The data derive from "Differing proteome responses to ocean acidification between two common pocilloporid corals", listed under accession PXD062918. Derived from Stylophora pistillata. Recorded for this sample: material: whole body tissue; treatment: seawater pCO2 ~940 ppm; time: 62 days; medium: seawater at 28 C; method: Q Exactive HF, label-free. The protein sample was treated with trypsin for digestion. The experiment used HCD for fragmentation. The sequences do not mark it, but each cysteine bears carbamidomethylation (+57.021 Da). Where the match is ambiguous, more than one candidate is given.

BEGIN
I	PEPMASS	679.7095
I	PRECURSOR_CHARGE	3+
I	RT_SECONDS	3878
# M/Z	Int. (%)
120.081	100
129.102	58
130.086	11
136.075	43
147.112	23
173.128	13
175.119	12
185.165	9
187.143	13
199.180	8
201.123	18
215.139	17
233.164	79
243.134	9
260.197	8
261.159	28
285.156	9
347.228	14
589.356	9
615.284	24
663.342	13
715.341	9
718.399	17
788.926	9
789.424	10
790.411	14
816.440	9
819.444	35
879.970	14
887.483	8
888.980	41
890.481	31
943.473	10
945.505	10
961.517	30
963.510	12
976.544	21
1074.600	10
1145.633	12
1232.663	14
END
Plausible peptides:
#1 FLSLTDKSALAATEELSIK [confident, 99%]
Modified residues: none | Theoretical neutral mass: 2036.1041 Da | Precursor mass error: +1.2 ppm | Explained intensity: 77% | Bonds covered: 13 of 18 | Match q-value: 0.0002 | Source protein: Endoplasmin (Hsp90b1, A0A2B4RPD3) | Protein positions: 124-142
Marked peaks: immonium F 120.08, y1-H2O 129.10, y1-NH3 130.09, y1 147.11, int(LS-CO) 173.13, int(LT-CO) 187.14, int(LS) 201.12, int(LT) 215.14, a2 233.16, int(EL) 243.13, y2 260.20, b2 261.16, y3 347.23, y5 589.36, y6 718.40, y15 2+ 788.93, y15 2+ isotope 789.42, y7 819.44, y17-H2O 2+ 879.97, y17 2+ 888.98, y8 890.48, b9-H2O 945.51, y9 961.52, b9 963.51, y10 1074.60, y11 1145.63, y12 1232.66